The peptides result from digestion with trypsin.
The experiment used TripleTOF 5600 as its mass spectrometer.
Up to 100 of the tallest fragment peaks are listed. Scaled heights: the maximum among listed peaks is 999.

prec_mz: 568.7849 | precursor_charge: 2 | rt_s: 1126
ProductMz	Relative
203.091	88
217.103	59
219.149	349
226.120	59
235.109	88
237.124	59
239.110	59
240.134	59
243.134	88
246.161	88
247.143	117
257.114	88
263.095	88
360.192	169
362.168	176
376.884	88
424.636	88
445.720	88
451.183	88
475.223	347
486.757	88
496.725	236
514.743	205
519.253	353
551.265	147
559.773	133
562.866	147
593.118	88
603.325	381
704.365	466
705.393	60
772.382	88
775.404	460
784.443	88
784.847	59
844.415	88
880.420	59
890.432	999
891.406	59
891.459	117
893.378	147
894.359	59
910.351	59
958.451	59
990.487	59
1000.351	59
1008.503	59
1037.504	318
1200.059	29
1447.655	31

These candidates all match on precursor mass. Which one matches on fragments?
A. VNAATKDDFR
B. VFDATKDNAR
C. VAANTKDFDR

B; VFDATKDNAR. How many b and y ions does each candidate match? 2 for A, 13 for B and 2 for C.

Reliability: 99%
Fragment matches: 246.161 (y2) | 360.192 (y3) | 475.223 (y4) | 603.325 (y5) | 704.365 (y6) | 775.404 (y7) | 890.432 (y8) | 445.720 (y8(2+)) | 1037.504 (y9) | 519.253 (y9(2+)) | 247.143 (b2) | 362.168 (b3) | 891.406 (b8) | 219.149 (a2) | 559.773 (precursor-H2O(2+))